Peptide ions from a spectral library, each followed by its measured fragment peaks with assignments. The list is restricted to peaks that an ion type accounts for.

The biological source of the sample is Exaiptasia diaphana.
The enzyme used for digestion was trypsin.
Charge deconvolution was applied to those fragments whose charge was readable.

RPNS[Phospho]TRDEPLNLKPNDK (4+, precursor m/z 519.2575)
129.102 105 y1-18
147.113 39 y1
254.161 45 b2
437.225 55 b4-98
473.235 208 y4
574.795 29 b10-98^2+
601.330 36 y5
828.457 40 y7
938.445 50 b8-98
1035.498 33 b9-98
1036.422 82 b8
1133.471 31 b9
1246.554 43 b10
1262.623 108 b11-98
1360.598 111 b11
1375.708 91 b12-98
1473.688 37 b12
1503.806 34 b13-98
1539.812 151 y13
1722.876 78 y15-98
1829.926 77 b16-98
1927.900 64 b16
2074.007 999 p
Est. probability: 0.90
Not ruled out: RPNST[Phospho]RDEPLNLKPNDK, probability 0.05